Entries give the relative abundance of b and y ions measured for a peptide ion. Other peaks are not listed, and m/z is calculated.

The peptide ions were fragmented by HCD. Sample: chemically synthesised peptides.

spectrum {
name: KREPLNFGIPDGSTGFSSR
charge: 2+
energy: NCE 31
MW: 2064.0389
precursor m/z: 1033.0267
M/Z       rel_int   Annotation
-----------------------------
1890.934  2         b18
1780.850  4         y17
1651.807  10        y16
1441.671  3         y14
1327.628  4         y13
1267.679  58        b11
1180.559  7         y12
1123.538  2         y11
1055.600  16        b9
1010.454  22        y10
968.979   5         y18^2
942.516   3         b8
913.401   1         y9
885.494   2         b7
798.374   100       y8
785.405   1         b15^2
738.426   3         b6
654.321   2         y6
624.383   2         b5
553.273   3         y5
496.251   1         y4
414.246   14        b3
349.183   3         y3
285.203   8         b2
262.151   2         y2
175.119   12        y1
}

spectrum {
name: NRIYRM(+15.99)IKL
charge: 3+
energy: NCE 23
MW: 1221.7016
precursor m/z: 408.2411
M/Z       rel_int   Annotation
-----------------------------
546.311   100       b8^2
482.263   50        b7^2
425.721   10        b6^2
132.102   30        y1
}

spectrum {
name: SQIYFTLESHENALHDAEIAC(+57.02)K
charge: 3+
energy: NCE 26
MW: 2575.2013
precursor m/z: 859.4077
M/Z       rel_int   Annotation
-----------------------------
1241.594  4         y11
1181.063  60        y20^2
1124.521  100       y19^2
1056.514  2         y9
1043.479  37        b18^2
1042.989  68        y18^2
969.455   46        y17^2
943.430   11        y8
918.931   16        y16^2
862.389   19        y15^2
806.371   9         y7
797.868   14        y14^2
754.352   7         y13^2
691.344   5         y6
639.314   5         b5
621.301   2         y11^2
492.245   7         b4
491.265   4         y4
472.219   7         y8^2
378.181   7         y3
329.182   30        b3
307.143   7         y2
216.098   77        b2
}

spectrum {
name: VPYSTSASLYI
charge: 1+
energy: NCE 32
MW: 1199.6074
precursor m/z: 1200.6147
M/Z       rel_int   Annotation
-----------------------------
1101.546  11        y10
1069.520  24        b10
906.457   52        b9
793.373   100       b8
706.341   76        b7
635.304   43        b6
548.271   48        b5
447.224   78        b4
360.192   80        b3
295.165   30        y2
197.128   85        b2
}

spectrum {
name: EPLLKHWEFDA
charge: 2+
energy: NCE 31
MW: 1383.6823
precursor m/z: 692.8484
M/Z       rel_int   Annotation
-----------------------------
1158.594  36        y9
1045.510  64        y8
1033.547  32        b8
932.426   100       y7
904.504   32        b7
804.331   61        y6
648.325   71        b10^2
628.327   43        y10^2
452.756   18        b7^2
352.150   86        y3
340.187   18        b3
227.103   36        b2
205.082   100       y2
}

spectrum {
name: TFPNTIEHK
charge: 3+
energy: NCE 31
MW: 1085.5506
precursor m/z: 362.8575
M/Z       rel_int   Annotation
-----------------------------
838.442   3         y7
741.389   83        y6
627.346   57        y5
526.298   36        y4
419.725   34        y7^2
413.214   49        y3
371.198   2         y6^2
284.172   100       y2
249.123   22        b2
147.113   55        y1
}

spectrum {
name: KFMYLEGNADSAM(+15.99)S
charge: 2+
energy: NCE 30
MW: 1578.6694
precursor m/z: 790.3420
M/Z       rel_int   Annotation
-----------------------------
1327.599  30        b12
1256.562  12        b11
1169.530  22        b10
1054.503  18        b9
983.466   16        b8
897.325   5         y9
869.423   9         b7
812.401   35        b6
768.283   5         y8
683.359   34        b5
664.303   3         b12^2
628.784   21        b11^2
585.268   8         b10^2
570.274   28        b4
527.755   11        b9^2
526.181   4         y5
411.154   9         y4
407.211   23        b3
324.122   20        y3
276.171   10        b2
253.085   100       y2
106.050   2         y1
}

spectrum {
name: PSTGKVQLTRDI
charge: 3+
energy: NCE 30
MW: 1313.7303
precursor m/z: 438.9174
M/Z       rel_int   Annotation
-----------------------------
1029.605  7         y9
972.584   2         y8
844.489   39        y7
745.420   55        y6
617.362   37        y5
609.346   100       y11^2
592.325   3         b11^2
570.325   1         b6
565.830   34        y10^2
534.812   1         b10^2
515.306   22        y9^2
504.278   30        y4
486.795   14        y8^2
471.256   8         b5
403.230   6         y3
343.161   3         b4
286.140   1         b3
285.666   2         b6^2
247.129   2         y2
185.092   12        b2
132.102   7         y1
}

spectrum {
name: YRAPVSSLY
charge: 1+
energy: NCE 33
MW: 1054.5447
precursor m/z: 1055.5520
M/Z       rel_int   Annotation
-----------------------------
892.489   100       y8
874.478   26        b8
761.394   6         b7
736.388   10        y7
674.362   4         b6
665.350   22        y6
587.330   4         b5
568.298   2         y5
391.209   18        b3
320.172   23        b2
295.165   2         y2
}

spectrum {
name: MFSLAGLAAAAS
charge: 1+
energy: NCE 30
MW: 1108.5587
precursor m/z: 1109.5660
M/Z       rel_int   Annotation
-----------------------------
933.486   48        b10
862.449   68        b9
791.412   99        b8
720.375   77        b7
607.291   84        b6
560.304   17        y7
550.269   46        b5
479.232   32        b4
366.148   100       b3
279.116   56        b2
}

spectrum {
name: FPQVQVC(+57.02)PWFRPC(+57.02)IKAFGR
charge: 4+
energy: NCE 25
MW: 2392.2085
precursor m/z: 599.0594
M/Z       rel_int   Annotation
-----------------------------
961.487   8         y15^2
897.458   17        y14^2
847.924   25        y13^2
767.909   100       y12^2
717.036   25        y17^3
699.382   17        b6
674.350   42        y16^3
641.327   33        y15^3
626.343   8         y10^2
600.314   17        b5
598.641   25        y14^3
565.618   17        y13^3
512.275   25        y12^3
472.255   8         b4
450.246   8         y4
245.128   17        b2
}

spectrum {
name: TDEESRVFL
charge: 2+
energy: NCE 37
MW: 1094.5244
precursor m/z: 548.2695
M/Z       rel_int   Annotation
-----------------------------
994.484   45        y8
964.437   7         b8
879.457   100       y7
817.369   12        b7
750.414   71        y6
718.300   41        b6
621.372   73        y5
534.340   5         y4
359.654   9         b6^2
346.124   8         b3
279.170   21        y2
217.082   75        b2
132.102   25        y1
}